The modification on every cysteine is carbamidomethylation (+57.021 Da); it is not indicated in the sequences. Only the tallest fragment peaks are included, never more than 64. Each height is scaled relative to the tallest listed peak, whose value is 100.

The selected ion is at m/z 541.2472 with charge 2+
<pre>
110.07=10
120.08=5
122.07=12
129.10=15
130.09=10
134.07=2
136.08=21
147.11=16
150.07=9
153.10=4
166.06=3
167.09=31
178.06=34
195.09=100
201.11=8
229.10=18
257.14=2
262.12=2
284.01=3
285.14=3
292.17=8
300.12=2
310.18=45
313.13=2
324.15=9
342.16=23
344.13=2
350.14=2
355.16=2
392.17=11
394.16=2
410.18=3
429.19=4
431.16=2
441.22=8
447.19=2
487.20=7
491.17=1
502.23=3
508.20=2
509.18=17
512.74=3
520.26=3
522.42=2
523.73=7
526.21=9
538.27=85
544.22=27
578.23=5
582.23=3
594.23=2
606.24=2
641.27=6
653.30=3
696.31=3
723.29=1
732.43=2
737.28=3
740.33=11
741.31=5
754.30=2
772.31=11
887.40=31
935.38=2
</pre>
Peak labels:
ion	m/z
y1	147.11
y2	310.18
y3	441.22
y4	538.27
y5	653.30
y6	740.33
y7	887.40
y8++	512.74
b2	195.09
b3	342.16
b4	429.19
b5	544.22
b6	641.27
b7	772.31
b8	935.38
y1-H2O	129.10
y1-NH3	130.09
y2-H2O	292.17
y4-H2O	520.26
b3-H2O	324.15
b5-H2O	526.21
b7-H2O	754.30
a2	167.09
int(PM-CO)	201.11
int(PM)	229.10
int(HF-CO)	257.14
int(HF)	285.14
int(SDP)	300.12
int(DPM)	344.13
int(FSD)	350.14
int(PMY)	392.17
int(SDPM)	431.16
int(FSDP)	447.19
int(HFSD)	487.20
imm H	110.07
imm F	120.08
imm Y	136.08
Top candidate: GHFSDPMYK
Confidence in the match: 99%
Modified residues: none
Chemical formula: C49H68N12O14S
Matched intensity: 81%
Backbone bonds with an ion: 8 of 8
Source protein: Thrombospondin-2 (THBS2, P35442)
Residues: 669-677
Organism: Homo sapiens
Precursor neutral mass: 1080.480 Da
Residues whose order the peaks leave open: none

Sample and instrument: Organism(s): Homo sapiens. Which fragmentation method? HCD.